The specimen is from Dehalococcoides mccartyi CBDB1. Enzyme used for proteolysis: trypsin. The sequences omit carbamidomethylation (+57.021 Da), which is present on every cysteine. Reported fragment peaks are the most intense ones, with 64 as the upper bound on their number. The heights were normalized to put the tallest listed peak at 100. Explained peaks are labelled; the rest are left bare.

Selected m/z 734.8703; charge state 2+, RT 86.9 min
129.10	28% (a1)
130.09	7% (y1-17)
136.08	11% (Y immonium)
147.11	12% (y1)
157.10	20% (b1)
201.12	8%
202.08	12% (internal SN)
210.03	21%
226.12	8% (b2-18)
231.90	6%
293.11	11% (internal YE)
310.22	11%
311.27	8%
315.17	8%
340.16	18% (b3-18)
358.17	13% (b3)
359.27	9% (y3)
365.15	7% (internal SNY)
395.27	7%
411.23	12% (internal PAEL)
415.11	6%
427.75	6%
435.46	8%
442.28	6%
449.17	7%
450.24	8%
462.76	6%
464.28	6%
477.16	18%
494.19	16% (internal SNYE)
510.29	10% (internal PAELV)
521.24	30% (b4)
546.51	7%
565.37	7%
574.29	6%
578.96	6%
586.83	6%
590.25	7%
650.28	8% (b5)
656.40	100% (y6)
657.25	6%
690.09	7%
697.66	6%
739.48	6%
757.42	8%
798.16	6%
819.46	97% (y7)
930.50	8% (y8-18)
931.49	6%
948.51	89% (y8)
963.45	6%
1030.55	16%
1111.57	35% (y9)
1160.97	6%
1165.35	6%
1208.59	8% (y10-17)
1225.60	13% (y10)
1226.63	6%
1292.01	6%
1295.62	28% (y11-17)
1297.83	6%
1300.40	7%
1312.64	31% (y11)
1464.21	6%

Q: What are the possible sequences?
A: [+43.0058]-LSNYEYPAELVK
Confidence: 0.90
Also possible: none

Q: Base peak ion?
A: You are looking at y6 at m/z 656.40, which corresponds to the last 6 residues (PAELVK), charge 1+.

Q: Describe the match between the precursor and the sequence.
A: The calculated m/z comes out at 734.8696, for an error of +1.0 ppm.

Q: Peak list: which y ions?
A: y1, y3, y6, y7, y8, y9, y10 and y11.

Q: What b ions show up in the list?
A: b1, b3, b4 and b5.